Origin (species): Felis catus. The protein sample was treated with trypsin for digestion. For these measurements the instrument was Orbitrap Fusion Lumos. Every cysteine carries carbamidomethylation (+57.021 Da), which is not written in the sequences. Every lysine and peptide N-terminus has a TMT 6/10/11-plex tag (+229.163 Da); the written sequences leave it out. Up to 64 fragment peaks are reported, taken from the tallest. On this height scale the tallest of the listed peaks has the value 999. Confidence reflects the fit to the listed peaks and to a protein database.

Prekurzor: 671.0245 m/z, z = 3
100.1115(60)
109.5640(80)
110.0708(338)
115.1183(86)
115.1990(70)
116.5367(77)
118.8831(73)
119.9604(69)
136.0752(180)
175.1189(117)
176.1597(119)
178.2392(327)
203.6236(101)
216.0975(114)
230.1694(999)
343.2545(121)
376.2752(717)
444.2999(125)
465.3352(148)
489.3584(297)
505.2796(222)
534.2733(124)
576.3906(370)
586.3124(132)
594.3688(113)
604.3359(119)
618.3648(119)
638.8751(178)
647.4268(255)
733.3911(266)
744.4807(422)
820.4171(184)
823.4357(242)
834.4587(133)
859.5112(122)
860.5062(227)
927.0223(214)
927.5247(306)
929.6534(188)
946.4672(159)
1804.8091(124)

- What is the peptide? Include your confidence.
  STSIDSGSSESPASLK (confidence 0.99)

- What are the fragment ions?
  whole tag at 230.1694 | y1 at 376.2752 | y2 at 489.3584 | b3 at 505.2796 | y3 at 576.3906 | b4 at 618.3648 | y4 at 647.4268 | b5 at 733.3911 | y5 at 744.4807 | b6 at 820.4171 | b8-H2O at 946.4672